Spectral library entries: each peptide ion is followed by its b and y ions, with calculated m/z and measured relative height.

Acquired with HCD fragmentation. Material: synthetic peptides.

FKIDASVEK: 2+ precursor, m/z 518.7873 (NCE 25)
peak(761.404, 100)[y7] peak(276.171, 35)[b2] peak(648.320, 26)[y6] peak(445.253, 26)[y8^2+] peak(533.293, 9)[y5] peak(389.255, 9)[b3] peak(147.113, 5)[y1] peak(890.462, 4)[b8]
peak(504.282, 4)[b4] peak(276.155, 3)[y2] peak(889.499, 3)[y8] peak(462.256, 2)[y4] peak(375.224, 1)[y3] peak(662.351, 1)[b6] peak(575.319, 1)[b5]

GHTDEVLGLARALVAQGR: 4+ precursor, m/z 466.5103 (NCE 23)
peak(556.338, 100)[y11^2+] peak(639.273, 38)[b6] peak(612.880, 28)[y12^2+] peak(540.205, 16)[b5] peak(471.286, 12)[y9^2+] peak(527.828, 11)[y10^2+] peak(431.236, 7)[y4] peak(408.923, 6)[y12^3+]
peak(610.823, 4)[b12^2+] peak(667.365, 4)[b13^2+] peak(530.305, 3)[y5] peak(360.199, 3)[y3] peak(809.379, 3)[b8] peak(752.357, 3)[b7] peak(376.682, 2)[b7^2+] peak(716.899, 2)[b14^2+]
peak(232.140, 1)[y2] peak(320.140, 1)[b6^2+] peak(411.162, 1)[b4] peak(216.122, 1)[y4^2+] peak(195.088, 1)[b2] peak(405.193, 1)[b8^2+] peak(352.221, 1)[y10^3+] peak(265.656, 1)[y5^2+]
peak(296.135, 1)[b3] peak(371.228, 1)[y11^3+] peak(435.767, 1)[y8^2+] peak(643.389, 1)[y6]

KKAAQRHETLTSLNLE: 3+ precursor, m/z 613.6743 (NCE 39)
peak(148.060, 100)[y1] peak(676.376, 78)[b12^2+] peak(129.102, 76)[b2^2+] peak(261.145, 59)[y2] peak(582.336, 59)[b10^2+] peak(632.860, 51)[b11^2+] peak(789.939, 46)[b14^2+] peak(525.794, 46)[b9^2+]
peak(200.139, 44)[b4^2+] peak(732.918, 34)[b13^2+] peak(475.270, 20)[b8^2+] peak(257.197, 19)[b2] peak(949.533, 12)[b8] peak(328.234, 8)[b3] peak(820.490, 8)[b7] peak(683.431, 7)[b6]
peak(410.749, 6)[b7^2+] peak(399.271, 3)[b4]

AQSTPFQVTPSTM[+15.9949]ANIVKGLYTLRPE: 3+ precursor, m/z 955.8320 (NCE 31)
peak(953.509, 100)[y17^2+] peak(200.103, 71)[b2] peak(1004.033, 65)[y18^2+] peak(948.515, 61)[y8] peak(1053.567, 42)[y19^2+] peak(1239.657, 39)[y22^2+] peak(1076.610, 37)[y9] peak(1175.678, 31)[y10]
peak(1906.010, 20)[y17] peak(778.409, 18)[y6] peak(615.346, 16)[y5] peak(287.135, 15)[b3] peak(1117.596, 14)[y20^2+] peak(1245.611, 12)[b12] peak(401.214, 11)[y3] peak(1191.130, 10)[y21^2+]
peak(1333.697, 9)[y24^2+] peak(891.493, 9)[y7] peak(148.060, 7)[y1]

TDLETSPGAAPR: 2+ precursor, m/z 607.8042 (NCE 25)
peak(568.320, 100)[y6] peak(756.400, 74)[y8] peak(655.352, 48)[y7] peak(885.442, 35)[y9] peak(330.166, 27)[b3] peak(459.209, 25)[b4] peak(217.082, 23)[b2] peak(499.767, 16)[y10^2+]
peak(343.209, 12)[y3] peak(560.256, 11)[b5] peak(272.172, 11)[y2] peak(647.288, 11)[b6] peak(998.527, 11)[y10] peak(471.267, 5)[y5] peak(284.664, 3)[y6^2+] peak(872.400, 2)[b9]
peak(943.437, 2)[b10] peak(414.246, 2)[y4] peak(443.225, 1)[y9^2+] peak(378.704, 1)[y8^2+] peak(557.280, 1)[y11^2+] peak(1113.553, 1)[y11] peak(175.119, 1)[y1] peak(328.180, 1)[y7^2+]
peak(744.341, 1)[b7] peak(801.362, 1)[b8]

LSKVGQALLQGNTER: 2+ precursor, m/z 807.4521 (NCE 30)
peak(1186.617, 100)[y11] peak(707.394, 38)[y13^2+] peak(428.287, 37)[b4] peak(1285.686, 34)[y12] peak(1001.537, 30)[y9] peak(817.416, 29)[y7] peak(930.500, 28)[y8] peak(576.274, 22)[y5]
peak(750.910, 19)[y14^2+] peak(1129.596, 16)[y10] peak(704.332, 16)[y6] peak(329.218, 12)[b3] peak(175.119, 9)[y1] peak(797.488, 8)[b8] peak(684.404, 8)[b7] peak(613.367, 7)[b6]
peak(485.308, 4)[b5] peak(910.572, 4)[b9] peak(1038.631, 3)[b10] peak(201.123, 3)[b2] peak(405.209, 2)[y3] peak(519.252, 2)[y4]

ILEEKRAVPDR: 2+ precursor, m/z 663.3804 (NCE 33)
peak(175.119, 100)[y1] peak(1151.642, 64)[b10] peak(421.254, 40)[y7^2+] peak(485.775, 21)[y8^2+] peak(387.199, 19)[y3] peak(557.304, 12)[y5] peak(939.562, 12)[b8] peak(227.175, 10)[b2]
peak(486.267, 10)[y4] peak(606.838, 6)[y10^2+] peak(550.296, 4)[y9^2+] peak(769.457, 4)[b6] peak(840.494, 4)[b7] peak(356.218, 3)[b3] peak(576.325, 2)[b10^2+] peak(841.500, 2)[y7]
peak(485.261, 1)[b4] peak(357.206, 1)[y6^2+]

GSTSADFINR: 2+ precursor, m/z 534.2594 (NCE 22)
peak(664.341, 100)[y5] peak(735.378, 80)[y6] peak(822.410, 79)[y7] peak(462.233, 70)[y8^2+] peak(549.314, 42)[y4] peak(402.246, 29)[y3] peak(289.162, 28)[y2] peak(923.458, 15)[y8]
peak(404.178, 13)[b5] peak(145.061, 8)[b2] peak(333.140, 8)[b4] peak(411.709, 8)[y7^2+] peak(175.119, 7)[y1] peak(519.205, 7)[b6] peak(666.273, 6)[b7] peak(505.749, 6)[y9^2+]
peak(246.108, 4)[b3] peak(779.357, 4)[b8] peak(893.400, 1)[b9]

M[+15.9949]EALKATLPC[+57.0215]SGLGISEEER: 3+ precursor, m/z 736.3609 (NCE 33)
peak(819.384, 100)[y7] peak(649.279, 57)[y5] peak(1076.522, 36)[y10] peak(874.470, 31)[b8] peak(989.490, 28)[y9] peak(762.363, 24)[y6] peak(667.306, 24)[y12^2+] peak(348.122, 20)[b3]
peak(175.119, 20)[y1] peak(1333.605, 19)[y12] peak(932.468, 18)[y8] peak(277.085, 18)[b2] peak(304.162, 16)[y2] peak(1236.552, 16)[y11] peak(761.386, 12)[b7] peak(461.206, 11)[b4]
peak(433.204, 10)[y3] peak(562.247, 4)[y4] peak(660.339, 3)[b6]

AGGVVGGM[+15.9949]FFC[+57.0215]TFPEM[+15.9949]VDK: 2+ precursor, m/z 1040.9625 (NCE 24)
peak(734.339, 100)[y6] peak(285.156, 55)[b4] peak(1142.486, 28)[y9] peak(384.224, 25)[b5] peak(1697.701, 25)[y14] peak(881.407, 22)[y7] peak(1289.554, 21)[y10] peak(898.888, 19)[y15^2+]
peak(982.455, 18)[y8] peak(262.140, 15)[y2] peak(1436.622, 15)[y11] peak(1347.586, 14)[b13] peak(645.302, 11)[b8] peak(441.246, 10)[b6] peak(508.244, 10)[y4] peak(939.439, 10)[b10]
peak(1640.679, 9)[y13] peak(361.208, 9)[y3] peak(792.371, 8)[b9] peak(1099.470, 6)[b11] peak(976.933, 6)[y17^2+] peak(637.286, 5)[y5] peak(186.087, 5)[b3] peak(849.354, 5)[y14^2+]
peak(1796.769, 5)[y15] peak(498.267, 4)[b7] peak(1583.658, 4)[y12] peak(147.113, 4)[y1]